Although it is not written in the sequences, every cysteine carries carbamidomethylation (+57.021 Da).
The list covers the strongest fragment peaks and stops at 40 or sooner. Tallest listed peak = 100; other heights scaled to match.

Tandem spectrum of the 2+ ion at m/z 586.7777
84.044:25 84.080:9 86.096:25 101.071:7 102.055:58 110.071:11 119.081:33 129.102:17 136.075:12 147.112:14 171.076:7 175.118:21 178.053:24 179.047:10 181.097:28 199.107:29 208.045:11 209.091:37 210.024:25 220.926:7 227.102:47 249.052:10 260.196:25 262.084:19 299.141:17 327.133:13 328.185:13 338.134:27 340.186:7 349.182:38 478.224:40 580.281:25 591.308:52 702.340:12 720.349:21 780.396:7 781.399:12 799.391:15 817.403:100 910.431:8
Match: EPEPELESSR (confidence 99%)
PTMs: none
Theoretical neutral mass: 1171.5357 Da
Precursor error: +4.4 ppm
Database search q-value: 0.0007
Organism: Mus musculus
Stretches of unproven order: E1-P2
Identified fragments:
84.044 25 E-H2O immonium
84.080 9 unknown
86.096 25 L/I immonium
101.071 7 unknown
102.055 58 a_1+
110.071 11 unknown
119.081 33 unknown
129.102 17 unknown
136.075 12 unknown
147.112 14 unknown
171.076 7 unknown
175.118 21 y_1+
178.053 24 unknown
179.047 10 unknown
181.097 28 unknown
199.107 29 a_2+
208.045 11 unknown
209.091 37 b_2-H2O+
210.024 25 unknown
220.926 7 unknown
227.102 47 b_2+
249.052 10 unknown
260.196 25 unknown
262.084 19 unknown
299.141 17 unknown
327.133 13 unknown
328.185 13 unknown
338.134 27 b_3-H2O+
340.186 7 internal PEL
349.182 38 y_3+
478.224 40 y_4+
580.281 25 unknown
591.308 52 y_5+
702.340 12 y_6-H2O+
720.349 21 y_6+
780.396 7 unknown
781.399 12 unknown
799.391 15 y_7-H2O+
817.403 100 y_7+
910.431 8 unknown

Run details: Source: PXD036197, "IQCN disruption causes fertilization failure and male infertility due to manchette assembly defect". The sample was taken from Mus musculus. The enzyme used for digestion was trypsin. Spectra from Q Exactive HF. Peaks come from MaxQuant's processed lists, in which most multiply charged fragments are given as 1+.